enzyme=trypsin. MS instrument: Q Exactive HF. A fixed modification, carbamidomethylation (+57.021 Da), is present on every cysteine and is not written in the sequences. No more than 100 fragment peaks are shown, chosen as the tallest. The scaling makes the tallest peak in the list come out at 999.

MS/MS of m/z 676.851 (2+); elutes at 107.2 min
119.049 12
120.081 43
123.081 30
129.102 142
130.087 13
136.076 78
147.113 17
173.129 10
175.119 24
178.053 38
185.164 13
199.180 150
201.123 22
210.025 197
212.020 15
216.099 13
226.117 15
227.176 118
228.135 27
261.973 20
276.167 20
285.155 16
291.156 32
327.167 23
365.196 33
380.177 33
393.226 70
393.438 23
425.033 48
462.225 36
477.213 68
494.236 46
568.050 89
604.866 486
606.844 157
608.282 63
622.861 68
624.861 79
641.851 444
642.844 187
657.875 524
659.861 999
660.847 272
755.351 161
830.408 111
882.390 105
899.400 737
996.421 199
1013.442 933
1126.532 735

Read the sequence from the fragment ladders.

The precursor appears at m/z 676.851 with charge 2+; its neutral mass is 1351.687 Da.

y-ion series, C-terminus onward, starting at 19.018 (water plus a proton):
y1 175.119: +156.101 = R
y2 276.167: +101.048 = T
y ion 494.236: +218.069 = maybe A + M(+15.99), or M + S; order not shown
y ion 608.282: +114.046 = N
y ion 755.351: +147.069 = F
y ion 899.400: +144.049 = maybe G + S; order not shown
y ion 1013.442: +114.042 = N
y ion 1126.532: +113.090 = L/I
From the final y ion to the whole peptide (MH+): 226.16 = maybe L/I + L/I

Together the steps give <226.16>LN<144.049>FN<218.069>TR, with each open stretch written as its mass. I and L are not distinguished.

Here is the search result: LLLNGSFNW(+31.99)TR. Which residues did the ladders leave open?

226.16: LL, 226.168 by calculation
144.049: GS, 144.053 by calculation
218.069: W(+31.99), 218.069 by calculation
Calculated mass 1351.688 Da; observed 1351.687 Da.

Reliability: 90%
Peaks accounted for: [(1013.44, "y(8)"), (899.40, "y(7)"), (1126.53, "y(9)"), (996.42, "y(8)-NH3"), (755.35, "y(5)"), (199.18, "a(2)"), (227.18, "b(2)"), (477.21, "y(3)-NH3"), (608.28, "y(4)"), (494.24, "y(3)"), (120.08, "imm F"), (228.14, "int. LN"), (175.12, "y(1)"), (276.17, "y(2)"), (285.16, "int. LNG")]